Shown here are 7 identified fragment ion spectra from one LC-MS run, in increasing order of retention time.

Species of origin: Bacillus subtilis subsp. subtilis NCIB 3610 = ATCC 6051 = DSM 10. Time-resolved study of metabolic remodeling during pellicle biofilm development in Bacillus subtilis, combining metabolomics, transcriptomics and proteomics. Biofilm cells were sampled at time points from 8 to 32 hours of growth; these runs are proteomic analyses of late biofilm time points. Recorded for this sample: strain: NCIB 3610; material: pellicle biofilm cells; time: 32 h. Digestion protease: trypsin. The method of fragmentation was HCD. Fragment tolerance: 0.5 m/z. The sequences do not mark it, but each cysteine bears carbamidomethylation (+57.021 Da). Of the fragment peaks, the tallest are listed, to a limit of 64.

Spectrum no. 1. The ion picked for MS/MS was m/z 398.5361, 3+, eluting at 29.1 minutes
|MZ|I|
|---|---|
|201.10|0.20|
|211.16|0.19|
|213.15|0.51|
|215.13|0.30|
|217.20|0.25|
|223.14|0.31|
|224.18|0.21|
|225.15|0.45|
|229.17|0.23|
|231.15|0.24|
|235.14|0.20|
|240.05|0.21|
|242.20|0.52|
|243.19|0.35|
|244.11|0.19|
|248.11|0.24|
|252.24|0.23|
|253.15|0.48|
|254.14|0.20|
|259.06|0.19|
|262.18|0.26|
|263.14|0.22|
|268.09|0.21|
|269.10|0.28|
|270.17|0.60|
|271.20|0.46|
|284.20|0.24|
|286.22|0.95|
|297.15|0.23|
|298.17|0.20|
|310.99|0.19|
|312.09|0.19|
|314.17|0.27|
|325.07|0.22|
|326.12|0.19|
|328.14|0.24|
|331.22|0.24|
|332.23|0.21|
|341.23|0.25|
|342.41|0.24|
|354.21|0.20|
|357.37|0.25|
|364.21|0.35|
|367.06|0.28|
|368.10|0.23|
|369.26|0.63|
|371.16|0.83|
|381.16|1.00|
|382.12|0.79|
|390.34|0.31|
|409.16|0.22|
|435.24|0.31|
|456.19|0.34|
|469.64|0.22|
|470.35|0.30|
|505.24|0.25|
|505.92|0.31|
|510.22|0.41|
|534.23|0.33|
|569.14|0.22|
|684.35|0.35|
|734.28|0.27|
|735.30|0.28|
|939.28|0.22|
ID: LAAGFSHTFDK (probable)
PTMs: none
Chemical formula: C55H80N14O16
Error: -1.0 ppm
Peak annotations:
262.18	y2
409.16	y3
469.64	y8++
505.24	y9++
510.22	y4
684.35	b7
734.28	y6

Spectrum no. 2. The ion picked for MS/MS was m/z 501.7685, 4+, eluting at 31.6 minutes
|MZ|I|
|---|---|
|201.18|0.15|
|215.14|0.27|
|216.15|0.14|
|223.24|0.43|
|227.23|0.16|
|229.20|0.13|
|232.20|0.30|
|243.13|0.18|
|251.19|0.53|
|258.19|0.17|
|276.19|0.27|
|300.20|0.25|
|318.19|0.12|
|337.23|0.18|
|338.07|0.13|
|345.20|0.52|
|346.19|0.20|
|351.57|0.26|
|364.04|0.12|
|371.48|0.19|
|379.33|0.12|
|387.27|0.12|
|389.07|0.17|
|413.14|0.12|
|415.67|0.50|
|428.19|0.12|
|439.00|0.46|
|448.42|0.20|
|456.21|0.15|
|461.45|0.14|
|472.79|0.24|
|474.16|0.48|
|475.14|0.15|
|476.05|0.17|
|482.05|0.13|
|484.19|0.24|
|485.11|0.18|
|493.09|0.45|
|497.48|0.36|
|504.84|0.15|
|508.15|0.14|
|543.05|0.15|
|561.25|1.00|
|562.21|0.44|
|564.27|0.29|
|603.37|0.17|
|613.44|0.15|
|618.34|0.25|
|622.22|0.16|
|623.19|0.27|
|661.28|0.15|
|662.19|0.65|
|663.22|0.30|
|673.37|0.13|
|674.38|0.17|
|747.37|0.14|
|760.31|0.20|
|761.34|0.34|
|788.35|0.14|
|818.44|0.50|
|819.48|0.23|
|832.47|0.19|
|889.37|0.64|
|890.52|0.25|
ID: HLIEAHEGKIDVTSELGR (secure)
PTMs: none
Chemical formula: C86H142N26O29
Error: +0.6 ppm
Peak annotations:
223.24	a2
232.20	y2
251.19	b2
345.20	y3
364.04	b3
415.67	b7++ or b11+++
456.21	y4-H2O
474.16	y4
475.14	y4 isotope
493.09	b4
497.48	p-H2O++++
508.15	b9++
561.25	y5
562.21	y5 isotope
564.27	b5
622.22	b11++
662.19	y6
663.22	y6 isotope
761.34	y7

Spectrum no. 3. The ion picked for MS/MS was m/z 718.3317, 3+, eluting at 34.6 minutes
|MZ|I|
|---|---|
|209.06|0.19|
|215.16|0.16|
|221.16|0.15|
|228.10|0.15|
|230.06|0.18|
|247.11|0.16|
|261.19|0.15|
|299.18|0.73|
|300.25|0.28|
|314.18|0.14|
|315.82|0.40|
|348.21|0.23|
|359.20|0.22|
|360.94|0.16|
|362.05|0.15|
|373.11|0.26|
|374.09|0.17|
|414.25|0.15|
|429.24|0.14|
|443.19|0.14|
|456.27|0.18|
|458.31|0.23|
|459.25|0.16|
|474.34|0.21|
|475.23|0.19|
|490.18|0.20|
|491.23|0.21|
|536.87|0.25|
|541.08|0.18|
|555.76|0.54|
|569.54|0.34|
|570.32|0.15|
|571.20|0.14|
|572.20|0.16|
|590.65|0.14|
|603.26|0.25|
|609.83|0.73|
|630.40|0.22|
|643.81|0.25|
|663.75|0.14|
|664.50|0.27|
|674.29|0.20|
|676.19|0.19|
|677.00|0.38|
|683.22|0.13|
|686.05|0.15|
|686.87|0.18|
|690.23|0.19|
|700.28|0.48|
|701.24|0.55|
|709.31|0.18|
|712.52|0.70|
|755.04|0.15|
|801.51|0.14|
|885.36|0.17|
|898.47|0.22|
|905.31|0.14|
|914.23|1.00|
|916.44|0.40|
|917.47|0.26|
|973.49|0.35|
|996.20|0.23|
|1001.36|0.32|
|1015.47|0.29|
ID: YYGGCEHVDVVEDIARDR (probable)
PTMs: only the fixed ones
Chemical formula: C91H137N27O32S
Error: +4.1 ppm
Peak annotations:
299.18	a2
315.82	y5++
536.87	y9++
590.65	b10++ or y15+++
609.83	y16+++
630.40	y5
643.81	y11++
885.36	y15++
914.23	y16++
973.49	y8

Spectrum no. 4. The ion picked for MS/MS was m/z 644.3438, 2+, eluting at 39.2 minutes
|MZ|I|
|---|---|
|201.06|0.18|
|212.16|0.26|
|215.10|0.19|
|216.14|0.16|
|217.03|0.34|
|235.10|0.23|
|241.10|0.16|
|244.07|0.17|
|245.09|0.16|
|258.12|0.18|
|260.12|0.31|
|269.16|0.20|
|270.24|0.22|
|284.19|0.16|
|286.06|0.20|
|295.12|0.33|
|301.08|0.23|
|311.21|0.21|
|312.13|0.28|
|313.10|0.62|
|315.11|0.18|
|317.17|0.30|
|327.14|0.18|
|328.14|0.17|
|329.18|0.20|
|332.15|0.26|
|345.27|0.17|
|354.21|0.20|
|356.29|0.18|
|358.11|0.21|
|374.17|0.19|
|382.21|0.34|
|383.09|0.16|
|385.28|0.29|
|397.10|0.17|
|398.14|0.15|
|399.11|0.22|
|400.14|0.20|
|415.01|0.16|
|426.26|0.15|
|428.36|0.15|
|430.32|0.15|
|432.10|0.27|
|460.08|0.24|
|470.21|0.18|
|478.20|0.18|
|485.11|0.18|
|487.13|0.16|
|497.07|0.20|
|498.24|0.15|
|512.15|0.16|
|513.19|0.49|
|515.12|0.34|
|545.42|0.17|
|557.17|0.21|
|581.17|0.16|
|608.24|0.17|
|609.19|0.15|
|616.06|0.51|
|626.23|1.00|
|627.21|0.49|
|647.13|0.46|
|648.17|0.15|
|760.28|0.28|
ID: AVDELLGSADGLK (probable)
PTMs: none
Chemical formula: C55H94N14O21
Error: +1.0 ppm
Peak annotations:
258.12	a3
260.12	y2
286.06	b3
317.17	y3
397.10	b4-H2O
415.01	b4
432.10	y4
485.11	y5-H2O
647.13	y7
648.17	y7 isotope
760.28	y8

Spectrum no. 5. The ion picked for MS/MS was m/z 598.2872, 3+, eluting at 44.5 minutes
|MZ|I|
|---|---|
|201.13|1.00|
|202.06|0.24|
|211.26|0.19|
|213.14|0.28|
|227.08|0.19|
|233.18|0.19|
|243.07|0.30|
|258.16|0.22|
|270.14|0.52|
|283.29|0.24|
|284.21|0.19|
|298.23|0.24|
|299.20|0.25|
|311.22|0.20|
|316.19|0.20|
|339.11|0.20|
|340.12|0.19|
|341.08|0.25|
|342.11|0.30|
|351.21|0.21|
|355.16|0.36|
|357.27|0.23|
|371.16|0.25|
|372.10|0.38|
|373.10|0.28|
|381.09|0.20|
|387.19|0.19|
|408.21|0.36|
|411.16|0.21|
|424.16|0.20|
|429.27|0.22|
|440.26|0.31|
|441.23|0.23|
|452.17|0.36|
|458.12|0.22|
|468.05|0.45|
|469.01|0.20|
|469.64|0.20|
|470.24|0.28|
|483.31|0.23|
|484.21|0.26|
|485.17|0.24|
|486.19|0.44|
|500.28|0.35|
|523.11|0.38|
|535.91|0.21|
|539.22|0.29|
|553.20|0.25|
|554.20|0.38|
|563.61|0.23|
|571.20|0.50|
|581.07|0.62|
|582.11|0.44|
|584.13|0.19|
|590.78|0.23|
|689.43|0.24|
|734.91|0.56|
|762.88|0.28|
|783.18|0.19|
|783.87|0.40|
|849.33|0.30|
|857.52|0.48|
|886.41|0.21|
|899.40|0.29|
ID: DLPDEIKQEWMSSSK (probable)
PTMs: none
Chemical formula: C77H121N19O28S
Error: +2.7 ppm
Peak annotations:
201.13	a2
270.14	y5++
298.23	a3
408.21	y4
470.24	b8++
539.22	y5
783.18	y13++

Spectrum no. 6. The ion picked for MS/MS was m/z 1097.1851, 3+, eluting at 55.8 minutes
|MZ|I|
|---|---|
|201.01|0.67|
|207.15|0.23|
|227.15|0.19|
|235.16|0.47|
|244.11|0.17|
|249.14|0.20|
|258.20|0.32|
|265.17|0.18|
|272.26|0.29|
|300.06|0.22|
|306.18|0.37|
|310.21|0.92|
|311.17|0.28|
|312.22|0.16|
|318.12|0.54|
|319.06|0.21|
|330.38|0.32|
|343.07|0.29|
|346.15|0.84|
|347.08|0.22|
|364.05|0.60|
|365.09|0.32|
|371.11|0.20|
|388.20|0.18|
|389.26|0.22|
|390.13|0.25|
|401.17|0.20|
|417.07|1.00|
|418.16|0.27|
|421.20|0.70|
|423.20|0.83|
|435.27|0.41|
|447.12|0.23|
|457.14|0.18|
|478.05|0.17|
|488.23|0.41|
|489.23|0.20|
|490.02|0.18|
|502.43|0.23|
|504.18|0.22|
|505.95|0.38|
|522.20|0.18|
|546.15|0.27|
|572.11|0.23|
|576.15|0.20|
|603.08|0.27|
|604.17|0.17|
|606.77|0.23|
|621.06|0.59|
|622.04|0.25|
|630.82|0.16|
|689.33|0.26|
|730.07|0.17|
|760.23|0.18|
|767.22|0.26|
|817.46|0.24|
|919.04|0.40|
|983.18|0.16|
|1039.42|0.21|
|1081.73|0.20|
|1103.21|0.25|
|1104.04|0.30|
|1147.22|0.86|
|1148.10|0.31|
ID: EAYAADITYSTNNELGFDYLRDNMVLYK (probable)
PTMs: none
Chemical formula: C147H217N35O49S
Error: +1.5 ppm
Peak annotations:
201.01	b2
310.21	y2
346.15	b3-H2O
364.05	b3
417.07	b4-H2O
418.16	b4-H2O isotope
423.20	y3
435.27	b4
488.23	b5-H2O
504.18	y4-H2O
522.20	y4
603.08	b6-H2O
621.06	b6
622.04	b6 isotope
767.22	y6
817.46	y13++ or b8-H2O
1103.21	y18++

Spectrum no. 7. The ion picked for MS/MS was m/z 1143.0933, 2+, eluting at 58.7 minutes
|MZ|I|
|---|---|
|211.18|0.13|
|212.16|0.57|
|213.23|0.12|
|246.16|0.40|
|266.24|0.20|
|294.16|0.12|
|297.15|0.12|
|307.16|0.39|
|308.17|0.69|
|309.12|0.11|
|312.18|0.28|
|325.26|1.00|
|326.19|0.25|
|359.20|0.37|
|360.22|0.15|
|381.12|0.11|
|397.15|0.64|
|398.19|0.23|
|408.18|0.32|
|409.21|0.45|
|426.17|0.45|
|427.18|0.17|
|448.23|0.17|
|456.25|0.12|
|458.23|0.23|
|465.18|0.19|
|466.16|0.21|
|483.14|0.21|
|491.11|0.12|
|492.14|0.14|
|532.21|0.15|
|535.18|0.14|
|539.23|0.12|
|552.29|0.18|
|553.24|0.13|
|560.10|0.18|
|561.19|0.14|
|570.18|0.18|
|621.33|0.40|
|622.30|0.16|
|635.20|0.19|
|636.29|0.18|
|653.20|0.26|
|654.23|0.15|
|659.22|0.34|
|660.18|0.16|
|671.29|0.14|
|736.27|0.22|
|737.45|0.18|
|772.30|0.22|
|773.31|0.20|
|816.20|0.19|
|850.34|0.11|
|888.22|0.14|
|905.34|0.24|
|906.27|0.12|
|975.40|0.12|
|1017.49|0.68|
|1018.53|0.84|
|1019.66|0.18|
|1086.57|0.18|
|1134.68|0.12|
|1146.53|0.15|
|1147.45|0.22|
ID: NPLTGSTYASFEPALDYVIVK (secure)
PTMs: none
Chemical formula: C106H161N23O33
Error: +4.1 ppm
Peak annotations:
212.16	b2
246.16	y2
297.15	a3
307.16	b3-H2O
308.17	b3-NH3
325.26	b3
359.20	y3
408.18	b4-H2O
409.21	b4-NH3
426.17	b4
427.18	b4 isotope
458.23	y4
465.18	b5-H2O
466.16	b5-NH3
483.14	b5
552.29	b6-H2O
570.18	b6
621.33	y5
622.30	y5 isotope
653.20	b7-H2O
671.29	b7
736.27	y6
905.34	b9
906.27	b9 isotope
975.40	b10-NH3
1017.49	y9
1146.53	y10